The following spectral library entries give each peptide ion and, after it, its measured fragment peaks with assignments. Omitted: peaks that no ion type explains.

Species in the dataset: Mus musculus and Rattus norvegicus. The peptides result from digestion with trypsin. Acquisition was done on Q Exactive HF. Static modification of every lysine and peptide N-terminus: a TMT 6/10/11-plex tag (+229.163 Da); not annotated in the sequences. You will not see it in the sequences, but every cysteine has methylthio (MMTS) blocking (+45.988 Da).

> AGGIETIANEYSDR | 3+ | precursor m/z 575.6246
136.075(27) imm Y
158.091(19) y1-NH3
175.118(52) y1
186.086(15) AN internal
230.169(68) tag ion
273.118(9) y2-NH3
273.211(20) a1
301.204(33) b1
315.128(5) ANE internal
358.226(19) b2
377.175(20) y3
387.252(14) a3
415.247(100) b3
500.337(41) a4
523.212(4) y4-NH3
528.331(69) b4
540.238(43) y4
629.379(18) a5
651.271(8) y5-H2O
657.373(77) b5
669.281(27) y5
730.427(15) a6
740.410(60) b6-H2O
758.420(81) b6
766.297(8) y6-NH3
783.322(53) y6
837.332(17) y7-NH3
854.360(76) y7
871.504(8) b7
950.417(4) y8-NH3
967.445(13) y8
1068.495(9) y9
Confidence: 99%

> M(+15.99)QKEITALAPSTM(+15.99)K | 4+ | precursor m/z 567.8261
157.096(13) PS-CO internal
167.080(10) PS-H2O internal
185.091(10) PS internal
230.169(82) tag ion
312.680(9) y3++
372.724(6) y5-CH4SO++
376.273(64) y1
395.717(3) y5-H2O++
404.723(50) y5++
431.762(12) b3++
459.310(38) y2-CH4SO
496.282(20) b4++
523.308(24) y2
552.825(16) b5++
560.357(24) y3-CH4SO
594.344(17) b6-H2O++
603.349(23) b6++
624.356(18) y3
629.860(8) b7-H2O++
638.867(100) b7++
647.388(25) y4-CH4SO
695.408(87) b8++
711.387(23) y4
730.927(81) b9++
744.440(24) y5-CH4SO
808.439(20) y5
Confidence: 99%

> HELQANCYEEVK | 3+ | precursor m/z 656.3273
110.071(8) imm H
136.075(50) imm Y
230.169(100) tag ion
248.638(9) b2++
259.091(3) EE internal
265.116(8) YE-CO internal
293.111(3) YE internal
305.180(9) b3++
339.232(19) a1
367.227(55) b1
369.209(49) b4++
376.273(97) y1
404.727(26) b5++
461.748(53) b6++
468.274(12) a2
475.341(55) y2
496.268(97) b2
536.246(31) b7++
581.358(8) a3
604.384(61) y3
609.352(65) b3
715.420(16) y4-H2O
733.425(63) y4
737.410(35) b4
808.447(20) b5
896.488(21) y5
922.488(20) b6
1045.480(9) y6
1071.482(10) b7
Confidence: 99%

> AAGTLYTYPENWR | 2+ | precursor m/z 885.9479
112.086(5) imm R-NH3
136.075(31) imm Y
159.091(12) imm W
175.118(29) y1
227.101(9) PE internal
230.169(100) tag ion
273.210(13) a1
301.205(31) b1
344.247(10) a2
372.243(12) b2
429.263(16) b3
502.314(9) a4
530.309(12) b4
643.394(16) b5
701.333(27) y5
907.505(15) b7
1070.570(12) b8
1128.494(12) y8
1241.578(14) y9
Confidence: 99%

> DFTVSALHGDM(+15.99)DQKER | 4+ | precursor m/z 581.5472
110.071(100) imm H
112.086(4) imm R-NH3
120.080(11) imm F
158.091(5) y1-NH3
175.118(26) y1
195.087(13) HG internal
223.154(4) LH-CO internal
230.169(47) tag ion
251.149(7) LH internal
288.153(4) TVS internal
310.113(5) HGD internal
345.195(59) b1
395.240(25) y4++
454.218(25) y9+++
464.268(21) a2
491.913(5) y10+++
492.263(38) b2
494.272(14) y6-CH4SO++
526.271(6) y6++
550.797(5) b8++
565.312(11) a3
565.546(32) parent-CH4SO++++
565.797(38) parent-CH4SO++++ isotope
575.299(19) b3-H2O
577.294(6) parent-NH3++++
593.310(71) b3
612.295(34) y8++
648.825(45) y9-CH4SO++
664.384(10) a4
674.366(5) b4-H2O
680.824(38) y9++
692.378(30) b4
705.366(12) y10-CH4SO++
737.362(8) y10++
740.888(6) y11-CH4SO++
741.385(6) y11-CH4SO++ isotope
761.399(28) b5-H2O
772.887(7) y11++
779.410(30) b5
784.401(11) y12-CH4SO++
789.471(6) y4
816.397(6) y12++
822.449(5) a6
832.436(17) b6-H2O
850.446(35) b6
963.530(21) b7
Confidence: 99%

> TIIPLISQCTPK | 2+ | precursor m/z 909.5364
183.148(21) IP-CO internal
211.143(23) IP internal
216.096(6) SQ internal
230.169(72) tag ion
303.221(32) a1
324.226(3) IIP internal
331.216(91) b1
376.273(12) y1
416.304(24) a2
426.288(7) b2-H2O
444.299(78) b2
473.325(57) y2
529.388(15) a3
557.383(100) b3
574.372(8) y3
631.342(5) y9++
654.435(2) b4
723.371(9) y4
767.519(14) b5
851.426(7) y5
880.602(15) b6
900.521(8) parent-H2O++
938.458(26) y6
967.636(7) b7
1051.540(8) y7
1244.677(2) b9
1261.681(71) y9
1345.738(8) b10
1374.761(11) y10
1487.849(4) y11
Confidence: 90%